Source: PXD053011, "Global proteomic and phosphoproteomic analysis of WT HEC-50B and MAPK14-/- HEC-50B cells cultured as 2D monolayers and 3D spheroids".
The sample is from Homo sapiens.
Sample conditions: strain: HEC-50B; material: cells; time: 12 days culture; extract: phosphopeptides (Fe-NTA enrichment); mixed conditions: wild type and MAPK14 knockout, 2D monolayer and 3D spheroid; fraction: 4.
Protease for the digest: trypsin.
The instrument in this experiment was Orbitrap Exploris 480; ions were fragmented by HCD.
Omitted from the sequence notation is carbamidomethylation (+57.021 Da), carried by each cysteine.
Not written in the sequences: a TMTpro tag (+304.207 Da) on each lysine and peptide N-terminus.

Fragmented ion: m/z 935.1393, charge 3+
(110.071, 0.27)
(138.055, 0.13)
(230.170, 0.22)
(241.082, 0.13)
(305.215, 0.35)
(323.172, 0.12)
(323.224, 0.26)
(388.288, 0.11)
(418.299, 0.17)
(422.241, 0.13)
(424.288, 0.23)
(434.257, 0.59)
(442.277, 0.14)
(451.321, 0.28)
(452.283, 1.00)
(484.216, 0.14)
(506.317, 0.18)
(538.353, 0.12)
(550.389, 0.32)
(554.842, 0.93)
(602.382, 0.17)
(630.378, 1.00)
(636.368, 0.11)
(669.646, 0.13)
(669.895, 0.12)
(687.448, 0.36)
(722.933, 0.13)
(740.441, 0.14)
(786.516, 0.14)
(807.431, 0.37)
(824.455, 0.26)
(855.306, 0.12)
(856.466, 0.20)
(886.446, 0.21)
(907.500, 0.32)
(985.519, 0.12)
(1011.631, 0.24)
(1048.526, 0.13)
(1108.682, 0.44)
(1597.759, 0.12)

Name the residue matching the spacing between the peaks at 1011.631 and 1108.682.
It works out to 97.051, which fits proline (P) (residue mass 97.053).

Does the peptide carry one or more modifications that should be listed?
Yes, list phosphorylation on S8.

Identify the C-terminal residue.
The residue is valine (V).

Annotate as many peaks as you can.
y2 +KV at 550.389, y3 +H at 687.448, y4 +V at 786.516, y6 +PQ at 1011.631, y6^2 at 506.317, y7 +P at 1108.682, y7^2 at 554.842, b1 +E at 434.257, b3 +PV at 630.378, b5 +PE at 856.466, b6 +E at 985.519, b12-H3PO4 at 1597.759, a3 at 602.382, internal-PPQ at 323.172, internal-PPQV at 422.241, Imm-H at 110.071, cleaved tag at 305.215

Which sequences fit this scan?
EPVPEEGS[+79.9663]EDELPPQVHKV, probability 99%

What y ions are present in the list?
y2, y3, y4, y6 and y7.

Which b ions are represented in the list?
b1, b3, b5 and b6.

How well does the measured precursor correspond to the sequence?
Theoretical m/z = 935.1397, thus error = -0.5 ppm.

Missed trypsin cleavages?
1: after K18.